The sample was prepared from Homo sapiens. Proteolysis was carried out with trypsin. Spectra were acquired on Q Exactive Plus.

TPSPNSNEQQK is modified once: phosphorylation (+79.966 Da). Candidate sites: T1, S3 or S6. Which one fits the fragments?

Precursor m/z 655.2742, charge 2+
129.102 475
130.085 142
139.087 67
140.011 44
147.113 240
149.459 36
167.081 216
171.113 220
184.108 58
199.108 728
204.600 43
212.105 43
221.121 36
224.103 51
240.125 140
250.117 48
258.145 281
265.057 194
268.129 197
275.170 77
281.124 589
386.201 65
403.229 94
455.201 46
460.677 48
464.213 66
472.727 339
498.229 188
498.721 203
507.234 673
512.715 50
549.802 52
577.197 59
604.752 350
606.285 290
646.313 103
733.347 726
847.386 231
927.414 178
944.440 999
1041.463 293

Site = S3; peptide = TPS[Phospho]PNSNEQQK. Localization to S3 is in line with b2 at 199.108 and y10++ at 604.752; localization to T1 is not. The site that agrees with y8++ at 472.727, y6 at 733.347 and y8 at 944.440 is S3 and not S6.

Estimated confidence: 99%
Labelled peaks: y1-H2O = 129.102 | y1-NH3 = 130.085 | y1 = 147.113 | a2 = 171.113 | b2 = 199.108 | y2-NH3 = 258.145 | internal-PS[Phospho] = 265.057 | b3-H3PO4 = 268.129 | y2 = 275.170 | y3-NH3 = 386.201 | y3 = 403.229 | y8-NH3++ = 464.213 | y8++ = 472.727 | y9-H3PO4++ = 507.234 | b5 = 577.197 | y10++ = 604.752 | precursor-H3PO4++ = 606.285 | y5 = 646.313 | y6 = 733.347 | y7 = 847.386 | y8-NH3 = 927.414 | y8 = 944.440